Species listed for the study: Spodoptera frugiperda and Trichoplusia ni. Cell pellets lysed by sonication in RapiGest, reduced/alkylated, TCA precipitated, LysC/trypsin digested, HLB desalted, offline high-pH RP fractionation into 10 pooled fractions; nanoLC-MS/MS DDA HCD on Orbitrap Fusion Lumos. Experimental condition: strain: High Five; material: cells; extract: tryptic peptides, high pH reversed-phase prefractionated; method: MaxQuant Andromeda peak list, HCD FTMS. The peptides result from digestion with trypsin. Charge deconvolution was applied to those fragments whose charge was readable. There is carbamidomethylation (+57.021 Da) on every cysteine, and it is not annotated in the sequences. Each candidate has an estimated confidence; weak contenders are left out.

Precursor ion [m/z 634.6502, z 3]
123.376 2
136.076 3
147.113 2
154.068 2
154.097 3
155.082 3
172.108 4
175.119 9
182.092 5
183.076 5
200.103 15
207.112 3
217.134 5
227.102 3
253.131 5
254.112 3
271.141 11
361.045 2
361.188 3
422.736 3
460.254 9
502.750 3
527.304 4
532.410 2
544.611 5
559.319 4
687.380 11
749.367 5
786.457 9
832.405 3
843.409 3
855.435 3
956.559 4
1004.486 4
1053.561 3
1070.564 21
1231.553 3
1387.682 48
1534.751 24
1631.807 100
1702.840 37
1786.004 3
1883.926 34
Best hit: QAAPFSTEPEAIAERER
Confidence: near certain
Elemental formula: C81H128N24O29 | Calculated monoisotopic mass: 1900.9279 Da | Precursor mass error: +0.5 ppm | Intensity explained: 68% | Bond coverage: 7 of 16 | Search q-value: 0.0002 | Measured neutral mass: 1900.929 Da | Order not fixed by the main ion series: Q1-A2, S6-E8, P9-E10, A11-E16
Peak assignments: {"172.108": "a2", "175.119": "y1", "182.092": "b2-H2O", "183.076": "b2-NH3", "200.103": "b2", "227.102": "EP internal", "253.131": "b3-H2O", "254.112": "b3-NH3", "271.141": "b3", "422.736": "y7²⁺", "843.409": "y15-NH3²⁺", "1070.564": "y9", "1387.682": "y12", "1534.751": "y13", "1631.807": "y14", "1702.840": "y15"}